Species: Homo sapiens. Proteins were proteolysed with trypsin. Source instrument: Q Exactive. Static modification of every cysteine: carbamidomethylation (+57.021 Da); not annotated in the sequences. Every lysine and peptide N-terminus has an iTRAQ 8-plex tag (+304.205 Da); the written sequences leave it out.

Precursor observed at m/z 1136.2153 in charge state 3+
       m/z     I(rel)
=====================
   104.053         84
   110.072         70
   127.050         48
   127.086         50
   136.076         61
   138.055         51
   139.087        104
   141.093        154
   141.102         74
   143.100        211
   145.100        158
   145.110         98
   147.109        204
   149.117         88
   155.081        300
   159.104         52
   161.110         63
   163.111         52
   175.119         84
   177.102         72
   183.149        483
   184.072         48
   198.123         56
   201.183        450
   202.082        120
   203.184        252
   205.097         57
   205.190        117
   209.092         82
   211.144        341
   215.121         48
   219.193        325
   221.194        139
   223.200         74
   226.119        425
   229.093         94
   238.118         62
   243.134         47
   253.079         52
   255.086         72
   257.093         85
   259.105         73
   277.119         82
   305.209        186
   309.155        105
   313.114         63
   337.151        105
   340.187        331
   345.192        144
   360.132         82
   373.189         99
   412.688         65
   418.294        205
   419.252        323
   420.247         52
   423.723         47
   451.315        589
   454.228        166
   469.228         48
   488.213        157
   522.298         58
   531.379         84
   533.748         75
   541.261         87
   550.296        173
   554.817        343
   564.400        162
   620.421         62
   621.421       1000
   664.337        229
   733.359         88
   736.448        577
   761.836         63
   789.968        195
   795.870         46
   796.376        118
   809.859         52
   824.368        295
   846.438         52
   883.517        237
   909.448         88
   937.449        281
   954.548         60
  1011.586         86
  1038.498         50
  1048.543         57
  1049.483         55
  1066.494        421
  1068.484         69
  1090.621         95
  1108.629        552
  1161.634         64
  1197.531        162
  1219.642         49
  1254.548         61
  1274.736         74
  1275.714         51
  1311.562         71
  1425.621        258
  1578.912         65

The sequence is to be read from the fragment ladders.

With m/z 1136.2153 and charge 3+, the precursor has a neutral mass of 3405.624 Da.

y ladder, starting at 19.018 for water plus a proton, read from the C-terminus:
y1 451.315: +432.297 = K(+304.21)
y2 564.400: +113.085 = L/I
y3 621.421: +57.021 = G
y4 736.448: +115.027 = D
y5 883.517: +147.069 = F
y6 954.548: +71.031 = A
y7 1011.586: +57.038 = G
y8 1108.629: +97.043 = P
MH+ exceeds the last y ion by 2298.00, corresponding to an open gap

b ions, from the N-terminus, starting at a proton (1.007):
b1 419.252: +418.245 = N with the terminal +304.21
b2 550.296: +131.044 = M
b3 664.337: +114.041 = N
b4 824.368: +160.031 = C(+57.02)
b5 937.449: +113.081 = L/I
b6 1066.494: +129.045 = E
b7 1197.531: +131.037 = M
b8 1254.548: +57.017 = G
b9 1311.562: +57.014 = G
b10 1425.621: +114.059 = N

Joining the ladders at b 1425.621 and y 1108.629: 873.39 = an open gap

These singly charged ions give only part of the sequence: NMNCLEMGGN(873.39 Da)PGAFDGLK. L stands for leucine or isoleucine, which have the same mass.

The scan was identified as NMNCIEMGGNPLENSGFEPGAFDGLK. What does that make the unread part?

PLENSGFE weighs 873.387, for the gap of 873.39.
Its calculated mass is 3405.625 Da, and the precursor gives 3405.624.

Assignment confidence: secure
Matched peaks: {"451.32": "y1", "564.40": "y2", "621.42": "y3", "736.45": "y4", "883.52": "y5", "954.55": "y6", "1011.59": "y7", "1108.63": "y8", "554.82": "y8++", "1048.54": "y17++", "419.25": "b1", "550.30": "b2", "664.34": "b3", "824.37": "b4", "937.45": "b5", "1066.49": "b6", "1197.53": "b7", "1254.55": "b8", "1311.56": "b9", "1425.62": "b10", "1090.62": "y8-H2O", "522.30": "a2", "796.38": "a4", "1038.50": "a6", "127.09": "PG-CO internal", "155.08": "PG internal", "177.10": "GF-CO internal", "183.15": "PL-CO internal", "184.07": "NS-H2O internal", "202.08": "NS internal", "205.10": "GF internal", "211.14": "PL internal", "226.12": "PGA internal", "229.09": "GGN internal", "243.13": "IE internal", "259.11": "NSG internal", "277.12": "FE internal", "340.19": "PLE internal", "360.13": "MGGN internal", "454.23": "NPLE internal", "488.21": "PGAFD internal", "541.26": "PLENS internal", "104.05": "immonium M", "305.21": "tag ion"}